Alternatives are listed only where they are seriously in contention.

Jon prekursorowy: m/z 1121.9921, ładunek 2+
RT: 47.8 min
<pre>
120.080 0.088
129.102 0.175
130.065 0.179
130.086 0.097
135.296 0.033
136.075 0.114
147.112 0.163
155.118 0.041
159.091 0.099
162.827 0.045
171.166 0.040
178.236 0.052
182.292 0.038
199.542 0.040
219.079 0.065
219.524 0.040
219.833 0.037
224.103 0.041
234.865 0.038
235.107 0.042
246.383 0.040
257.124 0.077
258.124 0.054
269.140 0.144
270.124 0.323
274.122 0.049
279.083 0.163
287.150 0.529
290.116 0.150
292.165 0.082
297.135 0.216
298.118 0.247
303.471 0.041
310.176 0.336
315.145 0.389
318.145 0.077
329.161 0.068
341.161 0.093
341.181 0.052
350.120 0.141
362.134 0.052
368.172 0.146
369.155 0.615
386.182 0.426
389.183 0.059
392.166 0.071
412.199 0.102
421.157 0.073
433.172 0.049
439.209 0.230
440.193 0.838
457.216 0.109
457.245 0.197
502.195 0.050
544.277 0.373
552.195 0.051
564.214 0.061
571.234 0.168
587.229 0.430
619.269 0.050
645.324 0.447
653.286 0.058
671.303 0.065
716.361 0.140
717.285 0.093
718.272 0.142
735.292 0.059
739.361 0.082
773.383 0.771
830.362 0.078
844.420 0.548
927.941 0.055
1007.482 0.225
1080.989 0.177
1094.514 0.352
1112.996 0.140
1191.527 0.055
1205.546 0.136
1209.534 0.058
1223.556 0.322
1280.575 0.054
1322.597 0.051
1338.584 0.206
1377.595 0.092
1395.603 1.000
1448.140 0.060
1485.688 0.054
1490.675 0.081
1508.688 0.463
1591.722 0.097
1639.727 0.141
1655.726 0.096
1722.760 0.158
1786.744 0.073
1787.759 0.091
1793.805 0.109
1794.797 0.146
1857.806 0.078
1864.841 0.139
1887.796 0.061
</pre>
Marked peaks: y1+ (147.112) | y2+ (310.176) | y3+ (457.245) | y4+ (544.277) | y5+ (645.324) | y6+ (716.361) | y7+ (773.383) | y8+ (844.420) | y9+ (1007.482) | y10+ (1094.514) | y11+ (1223.556) | y12+ (1338.584) | y13+ (1395.603) | y14+ (1508.688) | y15+ (1639.727) | y17+ (1857.806) | b2+ (315.145) | b3+ (386.182) | b4+ (457.216) | b6+ (735.292) | b17+ (1786.744) | y1-H2O+ (129.102) | y1-NH3+ (130.086) | y2-H2O+ (292.165) | y11-H2O+ (1205.546) | y13-H2O+ (1377.595) | y14-H2O+ (1490.675) | y16-CH4SO+ (1722.760) | y17-CH4SO+ (1793.805) | y18-CH4SO+ (1864.841) | b2-H2O+ (297.135) | b2-NH3+ (298.118) | b3-H2O+ (368.172) | b3-NH3+ (369.155) | b4-H2O+ (439.209) | b4-NH3+ (440.193) | b5-NH3+ (587.229) | b6-H2O+ (717.285) | b6-NH3+ (718.272) | b7-H2O+ (830.362) | a2+ (287.150) | p-H2O++ (1112.996) | AM[Oxidation] internal (219.079) | YA internal (235.107) | WA internal (258.124) | M[Oxidation]M internal (279.083) | AAM[Oxidation] internal (290.116) | WAA internal (329.161) | AM[Oxidation]M internal (350.120) | M[Oxidation]ML internal (392.166) | AAM[Oxidation]M internal (421.157) | immonium F (120.080) | immonium Y (136.075) | immonium W (159.091) | b17+ isotope (1787.759) | y17-CH4SO+ isotope (1794.797)
Rank 1: QWAAM[Oxidation]MLGDESYAGATSFYK (prob. 0.60); or QWAAMM[Oxidation]LGDESYAGATSFYK (prob. 0.40)
Precursor neutral mass: 2241.970 Da

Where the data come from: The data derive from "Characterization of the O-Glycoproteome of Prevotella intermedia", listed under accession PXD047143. The sample analysed here came from Prevotella intermedia ATCC 25611 = DSM 20706. Sample conditions: strain: ATCC 25611. Proteins were subjected to digestion with trypsin. The instrument was Orbitrap Fusion Lumos.